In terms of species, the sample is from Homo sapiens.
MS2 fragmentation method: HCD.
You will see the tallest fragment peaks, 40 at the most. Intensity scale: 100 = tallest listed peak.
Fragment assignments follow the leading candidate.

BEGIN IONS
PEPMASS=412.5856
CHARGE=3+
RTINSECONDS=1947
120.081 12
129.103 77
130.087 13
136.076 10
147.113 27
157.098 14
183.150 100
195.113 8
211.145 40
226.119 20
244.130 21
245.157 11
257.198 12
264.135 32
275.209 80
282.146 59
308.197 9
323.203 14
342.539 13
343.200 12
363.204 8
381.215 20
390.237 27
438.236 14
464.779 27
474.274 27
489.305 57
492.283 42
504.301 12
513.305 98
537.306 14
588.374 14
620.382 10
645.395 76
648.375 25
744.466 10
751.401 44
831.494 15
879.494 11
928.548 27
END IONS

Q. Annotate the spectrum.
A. y1-H2O at 129.103 | y1-NH3 at 130.087 | y1 at 147.113 | internal-VG at 157.098 | a2 at 183.150 | internal-PP at 195.113 | b2 at 211.145 | internal-DK at 244.130 | y4(2+) at 245.157 | y2-H2O at 257.198 | internal-PPS-H2O at 264.135 | y2 at 275.209 | internal-PPS at 282.146 | b3 at 308.197 | y6(2+) at 323.203 | y10(3+) at 342.539 | internal-VDK at 343.200 | internal-PPSV at 381.215 | y3 at 390.237 | internal-PPSVG at 438.236 | y9(2+) at 464.779 | b5-H2O at 474.274 | y4 at 489.305 | b5 at 492.283 | y10-H2O(2+) at 504.301 | y10(2+) at 513.305 | internal-PPSVGV at 537.306 | y5 at 588.374 | a7 at 620.382 | y6 at 645.395 | b7 at 648.375 | y7 at 744.466 | y8 at 831.494 | y9 at 928.548

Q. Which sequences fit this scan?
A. PLPPSVGVVDKK, 0.99